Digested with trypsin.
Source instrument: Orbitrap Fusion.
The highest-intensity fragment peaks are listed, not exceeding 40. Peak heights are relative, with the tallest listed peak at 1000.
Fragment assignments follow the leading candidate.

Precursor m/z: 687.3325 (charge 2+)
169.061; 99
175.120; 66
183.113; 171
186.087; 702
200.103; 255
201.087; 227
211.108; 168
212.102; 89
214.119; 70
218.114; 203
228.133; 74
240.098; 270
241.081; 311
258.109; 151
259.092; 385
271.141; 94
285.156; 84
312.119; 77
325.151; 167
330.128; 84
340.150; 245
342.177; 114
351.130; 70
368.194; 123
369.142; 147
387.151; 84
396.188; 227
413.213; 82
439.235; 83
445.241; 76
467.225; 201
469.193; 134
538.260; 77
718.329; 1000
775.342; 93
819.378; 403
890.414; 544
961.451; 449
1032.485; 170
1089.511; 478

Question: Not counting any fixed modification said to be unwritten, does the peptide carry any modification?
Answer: No modification to report.

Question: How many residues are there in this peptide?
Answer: Peptide length = 16 residues.

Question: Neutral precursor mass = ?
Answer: Evaluating 2 × (m/z − 1.00728) gives 1372.650 Da.

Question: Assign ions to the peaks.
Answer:
169.061,b2-NH3
175.120,y1
186.087,b2
200.103,int. GAA
212.102,int. PGG
214.119,int. NV
228.133,int. VGA
271.141,int. NVG
285.156,b3
325.151,b4-NH3
342.177,b4
396.188,b5-NH3
413.213,b5
467.225,b6-NH3
538.260,b7-NH3
718.329,y8
819.378,y9
890.414,y10
961.451,y11
1032.485,y12
1089.511,y13

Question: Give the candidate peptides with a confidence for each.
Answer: ANVGAAATPGGTGACR, probability 98%

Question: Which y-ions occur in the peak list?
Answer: y1, y8, y9, y10, y11, y12 and y13.

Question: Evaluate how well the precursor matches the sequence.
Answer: Taking 687.3331 as the calculated m/z, the error equals -0.9 ppm.

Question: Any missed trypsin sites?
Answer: None were missed.

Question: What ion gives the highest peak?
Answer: Peak m/z 718.329 -> y8: the last 8 residues (PGGTGACR), charge 1+.